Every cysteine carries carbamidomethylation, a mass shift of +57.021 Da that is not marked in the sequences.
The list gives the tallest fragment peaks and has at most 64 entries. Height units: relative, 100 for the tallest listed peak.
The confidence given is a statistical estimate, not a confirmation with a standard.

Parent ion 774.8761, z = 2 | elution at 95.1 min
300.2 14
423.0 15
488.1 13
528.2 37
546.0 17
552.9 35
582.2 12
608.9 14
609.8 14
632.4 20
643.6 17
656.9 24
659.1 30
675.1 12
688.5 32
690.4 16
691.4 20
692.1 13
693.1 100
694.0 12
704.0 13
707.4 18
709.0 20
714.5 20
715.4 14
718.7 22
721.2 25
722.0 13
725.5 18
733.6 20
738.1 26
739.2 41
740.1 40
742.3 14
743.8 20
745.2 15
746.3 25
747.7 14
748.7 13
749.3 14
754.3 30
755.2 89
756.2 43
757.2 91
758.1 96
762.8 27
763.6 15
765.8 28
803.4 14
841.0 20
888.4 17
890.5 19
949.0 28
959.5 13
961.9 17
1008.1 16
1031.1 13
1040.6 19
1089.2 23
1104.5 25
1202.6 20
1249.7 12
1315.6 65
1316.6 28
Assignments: y6 = 690.4; y7 = 803.4; y8 = 890.5; y11 = 1249.7; b3 = 300.2; b5 = 528.2; b6 = 659.1; b7 = 746.3; b10 = 1089.2; b11 = 1202.6; b12 = 1315.6; p-H2O²⁺ = 765.8; b12+i = 1316.6
Possible peptides:
1. (ac)-ADALDMSLDDLISK, 0.99
Chemical formula: C65H109N15O26S
Mass error: -0.8 ppm
Order not shown by the fragments: A1-A3, L4-D5, S13-K14

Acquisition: The proteins were cleaved with trypsin. Fragmentation method: CID. Expect fragment mass errors of up to 0.5 m/z.